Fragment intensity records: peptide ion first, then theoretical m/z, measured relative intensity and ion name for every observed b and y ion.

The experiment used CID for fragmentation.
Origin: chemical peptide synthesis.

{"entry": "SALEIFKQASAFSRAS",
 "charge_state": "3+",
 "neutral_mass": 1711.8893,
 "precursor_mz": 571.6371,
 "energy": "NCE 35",
 "peaks": {"272.160": [4, "b3"], "284.148": [5, "y5 2+"], "319.666": [3, "y6 2+"], "333.188": [12, "y3"], "363.182": [5, "y7 2+"], "395.229": [1, "b7 2+"], "398.701": [2, "y8 2+"], "401.203": [9, "b4"], "420.220": [29, "y4"], "459.258": [11, "b8 2+"], "462.730": [7, "y9 2+"], "494.777": [22, "b9 2+"], "514.287": [13, "b5"], "526.778": [9, "y10 2+"], "538.293": [30, "b10 2+"], "567.289": [14, "y5"], "600.312": [15, "y11 2+"], "638.326": [31, "y6"], "647.346": [38, "b12 2+"], "656.854": [10, "y12 2+"], "661.356": [7, "b6"], "690.862": [23, "b13 2+"], "721.375": [15, "y13 2+"], "725.358": [28, "y7"], "768.912": [51, "b14 2+"], "777.917": [7, "y14 2+"], "789.451": [4, "b7"], "796.395": [3, "y8"], "804.431": [100, "b15 2+"], "813.436": [1, "y15 2+"], "917.509": [3, "b8"], "988.546": [5, "b9"], "1075.578": [2, "b10"], "1146.615": [4, "b11"]}}

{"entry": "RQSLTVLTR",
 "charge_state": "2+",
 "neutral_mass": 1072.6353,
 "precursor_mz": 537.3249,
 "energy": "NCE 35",
 "peaks": {"175.119": [36, "y1"], "276.167": [7, "y2"], "372.199": [21, "b3"], "389.251": [11, "y3"], "450.269": [18, "b8 2+"], "485.283": [7, "b4"], "488.319": [7, "y4"], "586.331": [14, "b5"], "589.367": [11, "y5"], "685.399": [61, "b6"], "702.451": [14, "y6"], "789.483": [46, "y7"], "798.483": [71, "b7"], "899.531": [71, "b8"], "917.541": [100, "y8"]}}

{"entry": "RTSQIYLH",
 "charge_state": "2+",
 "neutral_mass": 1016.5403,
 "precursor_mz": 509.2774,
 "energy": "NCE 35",
 "peaks": {"156.077": [31, "y1"], "269.161": [12, "y2"], "375.201": [3, "b6 2+"], "431.227": [2, "y7 2+"], "432.224": [9, "y3"], "473.247": [5, "b4"], "545.308": [2, "y4"], "586.331": [21, "b5"], "749.394": [31, "b6"], "861.446": [3, "y7"], "862.478": [100, "b7"]}}

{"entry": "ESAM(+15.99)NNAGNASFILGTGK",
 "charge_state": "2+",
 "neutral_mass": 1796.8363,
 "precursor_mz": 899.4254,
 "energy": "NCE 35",
 "peaks": {"305.182": [6, "y3"], "362.203": [46, "y4"], "435.154": [3, "b4"], "447.258": [1, "y9 2+"], "475.287": [60, "y5"], "549.197": [3, "b5"], "588.372": [37, "y6"], "663.240": [5, "b6"], "682.352": [4, "y14 2+"], "734.277": [8, "b7"], "735.440": [29, "y7"], "755.870": [11, "y15 2+"], "791.299": [22, "b8"], "822.472": [56, "y8"], "834.904": [4, "y17 2+"], "893.509": [8, "y9"], "905.342": [1, "b9"], "976.379": [8, "b10"], "1007.552": [17, "y10"], "1063.411": [5, "b11"], "1064.573": [100, "y11"], "1135.611": [45, "y12"], "1210.479": [6, "b12"], "1249.654": [21, "y13"], "1323.563": [15, "b13"], "1363.696": [16, "y14"], "1436.647": [18, "b14"], "1493.669": [3, "b15"], "1594.717": [7, "b16"]}}

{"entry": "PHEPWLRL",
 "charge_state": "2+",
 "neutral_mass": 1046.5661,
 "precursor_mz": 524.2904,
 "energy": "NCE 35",
 "peaks": {"235.119": [95, "b2"], "288.203": [3, "y2"], "364.162": [28, "b3"], "401.287": [3, "y3"], "407.235": [2, "y6 2+"], "458.743": [25, "b7 2+"], "461.214": [1, "b4"], "475.764": [55, "y7 2+"], "587.366": [2, "y4"], "684.419": [100, "y5"], "760.378": [2, "b6"], "813.462": [64, "y6"], "916.479": [2, "b7"], "950.521": [2, "y7"]}}

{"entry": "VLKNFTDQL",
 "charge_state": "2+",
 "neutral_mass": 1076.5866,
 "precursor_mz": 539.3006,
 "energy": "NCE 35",
 "peaks": {"213.160": [20, "b2"], "260.160": [9, "y2"], "341.255": [6, "b3"], "375.187": [10, "y3"], "409.724": [9, "b7 2+"], "433.224": [2, "y7 2+"], "455.298": [5, "b4"], "473.753": [100, "b8 2+"], "476.235": [18, "y4"], "489.766": [6, "y8 2+"], "602.366": [21, "b5"], "623.304": [4, "y5"], "703.414": [20, "b6"], "737.346": [27, "y6"], "818.441": [31, "b7"], "865.441": [76, "y7"], "946.499": [22, "b8"], "978.525": [8, "y8"]}}

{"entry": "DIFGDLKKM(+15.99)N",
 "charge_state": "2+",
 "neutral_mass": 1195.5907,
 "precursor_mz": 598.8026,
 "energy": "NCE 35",
 "peaks": {"229.118": [11, "b2"], "325.189": [2, "y5 2+"], "376.187": [4, "b3"], "382.702": [3, "y6 2+"], "408.191": [11, "y3"], "411.213": [9, "y7 2+"], "433.208": [4, "b4"], "484.747": [100, "y8 2+"], "532.776": [3, "b9 2+"], "536.286": [10, "y4"], "541.289": [28, "y9 2+"], "548.235": [8, "b5"], "649.370": [19, "y5"], "661.319": [5, "b6"], "764.397": [8, "y6"], "789.414": [1, "b7"], "821.419": [35, "y7"], "917.509": [2, "b8"], "968.487": [22, "y8"]}}

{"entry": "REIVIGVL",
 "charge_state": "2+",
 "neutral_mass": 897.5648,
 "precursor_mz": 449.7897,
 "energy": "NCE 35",
 "peaks": {"132.102": [5, "y1"], "231.170": [2, "y2"], "288.192": [6, "y3"], "334.708": [10, "b6 2+"], "384.242": [100, "b7 2+"], "401.276": [8, "y4"], "498.303": [11, "b4"], "611.388": [16, "b5"], "668.409": [30, "b6"], "767.477": [55, "b7"]}}

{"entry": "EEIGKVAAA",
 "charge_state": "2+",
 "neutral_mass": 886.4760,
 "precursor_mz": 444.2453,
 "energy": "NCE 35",
 "peaks": {"161.092": [16, "y2"], "232.129": [4, "y3"], "259.092": [6, "b2"], "315.203": [66, "y7 2+"], "328.684": [1, "b6 2+"], "331.198": [12, "y4"], "364.203": [2, "b7 2+"], "372.177": [4, "b3"], "399.721": [100, "b8 2+"], "429.198": [7, "b4"], "459.293": [5, "y5"], "516.314": [61, "y6"], "557.293": [1, "b5"], "629.398": [15, "y7"], "727.398": [2, "b7"], "798.436": [10, "b8"]}}

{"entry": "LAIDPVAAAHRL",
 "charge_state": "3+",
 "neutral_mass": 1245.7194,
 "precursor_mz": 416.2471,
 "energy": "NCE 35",
 "peaks": {"185.128": [8, "b2"], "319.690": [1, "y6 2+"], "475.264": [14, "y9 2+"], "496.299": [2, "y4"], "531.806": [100, "y10 2+"], "567.336": [14, "y5"], "638.373": [2, "y6"]}}

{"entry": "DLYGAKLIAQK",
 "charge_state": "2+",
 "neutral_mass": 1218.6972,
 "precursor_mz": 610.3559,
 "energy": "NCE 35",
 "peaks": {"229.118": [6, "b2"], "275.171": [5, "y2"], "346.208": [18, "y3"], "381.213": [1, "b7 2+"], "386.258": [3, "y7 2+"], "392.182": [4, "b3"], "414.769": [9, "y8 2+"], "437.755": [2, "b8 2+"], "449.203": [4, "b4"], "459.293": [17, "y4"], "473.274": [2, "b9 2+"], "496.300": [100, "y9 2+"], "520.240": [11, "b5"], "537.303": [5, "b10 2+"], "552.842": [85, "y10 2+"], "572.377": [22, "y5"], "648.335": [4, "b6"], "700.472": [19, "y6"], "761.419": [14, "b7"], "771.509": [15, "y7"], "828.530": [55, "y8"], "874.503": [20, "b8"], "945.540": [12, "b9"], "991.594": [15, "y9"], "1073.599": [17, "b10"]}}

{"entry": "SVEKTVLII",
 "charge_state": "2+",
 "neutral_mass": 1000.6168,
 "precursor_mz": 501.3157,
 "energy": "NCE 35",
 "peaks": {"187.108": [10, "b2"], "245.186": [16, "y2"], "316.150": [3, "b3"], "358.270": [6, "y3"], "379.226": [4, "b7 2+"], "408.265": [1, "y7 2+"], "435.768": [100, "b8 2+"], "444.245": [9, "b4"], "457.338": [3, "y4"], "545.293": [2, "b5"], "644.361": [12, "b6"], "686.481": [4, "y6"], "757.445": [52, "b7"], "815.524": [33, "y7"], "870.529": [89, "b8"]}}

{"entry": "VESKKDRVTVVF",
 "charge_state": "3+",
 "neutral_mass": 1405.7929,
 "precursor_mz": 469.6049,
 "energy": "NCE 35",
 "peaks": {"166.086": [8, "y1"], "229.118": [1, "b2"], "265.155": [2, "y2"], "571.830": [9, "b10 2+"], "572.340": [7, "b5"], "589.848": [3, "y10 2+"], "621.364": [100, "b11 2+"]}}

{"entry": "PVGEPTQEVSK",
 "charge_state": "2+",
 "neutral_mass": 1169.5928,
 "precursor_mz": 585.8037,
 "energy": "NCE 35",
 "peaks": {"197.128": [15, "b2"], "234.145": [3, "y2"], "254.150": [6, "b3"], "333.213": [2, "y3"], "383.193": [42, "b4"], "394.711": [2, "y7 2+"], "462.256": [2, "y4"], "537.277": [4, "y10 2+"], "691.362": [1, "y6"], "788.415": [100, "y7"], "838.394": [4, "b8"], "917.457": [5, "y8"], "937.463": [5, "b9"], "974.479": [89, "y9"], "1024.495": [2, "b10"], "1073.547": [6, "y10"]}}